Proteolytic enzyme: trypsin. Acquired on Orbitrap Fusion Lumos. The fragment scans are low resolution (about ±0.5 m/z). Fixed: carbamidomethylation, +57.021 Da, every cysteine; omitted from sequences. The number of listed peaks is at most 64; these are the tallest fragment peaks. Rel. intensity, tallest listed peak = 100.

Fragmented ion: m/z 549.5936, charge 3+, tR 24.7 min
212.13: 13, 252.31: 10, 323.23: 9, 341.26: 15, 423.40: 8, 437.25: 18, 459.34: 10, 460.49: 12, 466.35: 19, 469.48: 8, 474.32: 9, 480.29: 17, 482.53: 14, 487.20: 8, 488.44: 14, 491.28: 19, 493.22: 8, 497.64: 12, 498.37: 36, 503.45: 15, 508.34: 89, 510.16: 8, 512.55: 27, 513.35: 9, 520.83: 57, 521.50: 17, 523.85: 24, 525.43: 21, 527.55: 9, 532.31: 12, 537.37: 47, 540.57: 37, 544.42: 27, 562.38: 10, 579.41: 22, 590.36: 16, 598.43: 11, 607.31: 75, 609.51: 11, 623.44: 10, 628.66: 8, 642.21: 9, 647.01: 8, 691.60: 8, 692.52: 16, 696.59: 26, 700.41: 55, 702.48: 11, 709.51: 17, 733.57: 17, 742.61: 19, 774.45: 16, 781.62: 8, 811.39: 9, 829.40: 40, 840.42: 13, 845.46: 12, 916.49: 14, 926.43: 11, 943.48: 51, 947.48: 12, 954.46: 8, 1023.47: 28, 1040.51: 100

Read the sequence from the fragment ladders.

The 3+ precursor at m/z 549.5936 corresponds to a neutral mass of 1645.759 Da.

From the C-terminus, the y series, with water plus one proton (19.018) as its origin:
y? 466.35: +447.33 = an open gap
y? 537.37: +71.02 = A
y? 700.41: +163.04 = Y
y? 829.40: +128.99 = E
y? 943.48: +114.08 = N
y? 1040.51: +97.03 = P
From the end of the y ladder to the whole peptide (MH+): 606.26 = an open gap

b ladder from the N-terminus, baseline proton = 1.007:
b2 252.31: +251.30 = a gap that fits H + N (order open)
b3 323.23: +70.92 = A
b4 437.25: +114.02 = N
b5 508.34: +71.09 = A
b6 607.31: +98.97 = V
b? 947.48: +340.17 = an open gap

Together the steps give {251.30}ANAVPNEYA{447.33}, with each open stretch written as its mass.

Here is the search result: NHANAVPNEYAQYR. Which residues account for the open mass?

- NH: calculated 251.102, observed 251.30
- QYR: calculated 447.223, observed 447.33
Whole peptide: calculated 1645.760 Da, measured 1645.759.

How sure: confident, 99%
Annotation:
b2: 252.31
b3: 323.23
b4: 437.25
y3: 466.35
b9++: 474.32
a5: 480.29
b5-NH3: 491.28
b5: 508.34
y8++: 520.83
y4: 537.37
a6: 579.41
b6-NH3: 590.36
b6: 607.31
y5: 700.41
y6-H2O: 811.39
y6: 829.40
y7-NH3: 926.43
y7: 943.48
b9: 947.48
y8-NH3: 1023.47
y8: 1040.51